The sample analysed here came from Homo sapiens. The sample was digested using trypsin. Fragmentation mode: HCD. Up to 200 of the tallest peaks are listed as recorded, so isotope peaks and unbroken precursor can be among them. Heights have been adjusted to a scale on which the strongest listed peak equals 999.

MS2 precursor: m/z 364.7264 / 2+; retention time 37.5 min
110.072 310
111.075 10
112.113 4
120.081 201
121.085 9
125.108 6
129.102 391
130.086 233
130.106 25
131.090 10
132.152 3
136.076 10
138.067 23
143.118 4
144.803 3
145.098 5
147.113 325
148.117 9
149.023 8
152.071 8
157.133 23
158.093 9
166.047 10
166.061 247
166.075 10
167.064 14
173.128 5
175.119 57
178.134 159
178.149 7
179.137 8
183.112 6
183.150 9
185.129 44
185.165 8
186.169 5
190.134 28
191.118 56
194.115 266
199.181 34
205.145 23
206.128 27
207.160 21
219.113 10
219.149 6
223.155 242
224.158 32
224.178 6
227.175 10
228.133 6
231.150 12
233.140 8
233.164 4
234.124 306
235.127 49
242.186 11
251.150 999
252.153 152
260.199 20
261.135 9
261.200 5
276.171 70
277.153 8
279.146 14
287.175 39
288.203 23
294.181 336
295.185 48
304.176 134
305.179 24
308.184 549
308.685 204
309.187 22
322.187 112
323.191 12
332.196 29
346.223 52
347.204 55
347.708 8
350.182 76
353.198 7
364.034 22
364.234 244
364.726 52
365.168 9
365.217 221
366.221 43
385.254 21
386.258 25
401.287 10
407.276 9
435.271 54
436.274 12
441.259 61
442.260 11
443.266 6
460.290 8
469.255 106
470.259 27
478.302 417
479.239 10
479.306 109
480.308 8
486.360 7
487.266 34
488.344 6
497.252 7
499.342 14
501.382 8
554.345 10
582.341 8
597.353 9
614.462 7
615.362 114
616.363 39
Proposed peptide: LHLAFK, good
Molecular formula: C36H57N9O7
Theoretical neutral mass: 727.4381 Da
Precursor mass error: +0.2 ppm
Measured neutral mass: 727.438 Da
Stretches of unproven order: L3-A4
Ions assigned: 147.113 = y1+ +K | 294.181 = y2+ +F | 478.302 = y4+ +LA | 615.362 = y5+ +H | 308.184 = y5++ | 251.150 = b2+ +LH | 435.271 = b4+ +LA | 582.341 = b5+ +F | 129.102 = y1-H2O+ | 130.086 = y1-NH3+ | 276.171 = y2-H2O+ | 277.153 = y2-NH3+ | 460.290 = y4-H2O+ | 233.140 = b2-H2O+ | 346.223 = b3-H2O+ | 223.155 = a2+ | 407.276 = a4+ | 554.345 = a5+ | 364.726 = parent++ | 157.133 = int. LA-CO | 185.129 = int. LA | 191.118 = int. AF-CO | 219.113 = int. AF | 322.187 = int. HLA | 332.196 = int. LAF | 469.255 = int. HLAF | 110.072 = imm H | 120.081 = imm F | 111.075 = imm H iso1 | 121.085 = imm F iso1 | 130.106 = y1-H2O+ iso1 | 131.090 = y1-NH3+ iso1 | 148.117 = y1+ iso1 | 224.158 = a2+ iso1 | 252.153 = b2+ iso1 | 295.185 = y2+ iso1 | 308.685 = y5++ iso1 | 309.187 = y5++ iso2 | 323.191 = int. HLA iso1 | 436.274 = b4+ iso1 | 470.259 = int. HLAF iso1 | 479.306 = y4+ iso1 | 480.308 = y4+ iso2 | 616.363 = y5+ iso1